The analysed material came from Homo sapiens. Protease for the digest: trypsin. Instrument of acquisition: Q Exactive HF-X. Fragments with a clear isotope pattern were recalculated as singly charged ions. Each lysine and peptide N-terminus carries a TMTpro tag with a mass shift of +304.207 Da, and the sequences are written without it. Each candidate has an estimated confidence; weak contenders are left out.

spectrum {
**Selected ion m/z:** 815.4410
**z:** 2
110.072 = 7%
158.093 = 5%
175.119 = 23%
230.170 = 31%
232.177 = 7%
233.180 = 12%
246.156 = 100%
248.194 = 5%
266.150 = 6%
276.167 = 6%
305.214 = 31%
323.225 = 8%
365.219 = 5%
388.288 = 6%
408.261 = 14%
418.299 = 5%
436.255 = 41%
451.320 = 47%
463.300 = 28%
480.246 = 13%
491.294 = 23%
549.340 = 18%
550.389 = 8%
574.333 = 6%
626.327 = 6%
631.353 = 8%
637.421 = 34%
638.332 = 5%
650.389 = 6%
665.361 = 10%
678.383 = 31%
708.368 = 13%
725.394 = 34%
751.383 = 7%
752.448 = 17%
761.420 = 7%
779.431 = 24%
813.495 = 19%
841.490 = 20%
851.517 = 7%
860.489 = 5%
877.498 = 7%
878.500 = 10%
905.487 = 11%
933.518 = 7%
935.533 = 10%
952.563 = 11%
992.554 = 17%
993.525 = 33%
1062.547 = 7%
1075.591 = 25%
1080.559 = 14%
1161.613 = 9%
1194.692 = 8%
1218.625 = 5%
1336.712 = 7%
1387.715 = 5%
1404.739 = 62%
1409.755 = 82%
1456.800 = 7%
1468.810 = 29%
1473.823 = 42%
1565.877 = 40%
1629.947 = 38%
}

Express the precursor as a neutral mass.
Evaluating 2 × (m/z − 1.00728) gives 1628.867 Da.

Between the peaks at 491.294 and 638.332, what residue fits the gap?
Peak-to-peak difference 147.038; matches methionine (M) with oxidation, residue mass 147.035.

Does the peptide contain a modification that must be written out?
Yes, the peptide has oxidation on M2 and deamidation on N10.

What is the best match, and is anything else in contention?
WM(+15.99)GPIPPAVN(+0.98)AR (confidence 0.95)

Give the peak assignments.
158.093 y_1-NH3, 175.119 y_1, 246.156 y_2, 266.150 int(PPA), 305.214 intact tag, 365.219 int(GPIP), 463.300 a_1, 480.246 int(PPAVN(+0.98)), 491.294 b_1, 574.333 b_2-CH4SO, 631.353 b_3-CH4SO, 638.332 b_2, 708.368 y_7-NH3, 725.394 y_7, 841.490 b_5-CH4SO, 877.498 a_5, 905.487 b_5, 935.533 y_9, 992.554 y_10, 1075.591 y_11-CH4SO

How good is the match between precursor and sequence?
Calculated m/z 815.4407 implies an error of +0.3 ppm.

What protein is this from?
Glutathione S-transferase kappa 1 (GSTK1, Q9Y2Q3), residues 214 to 225.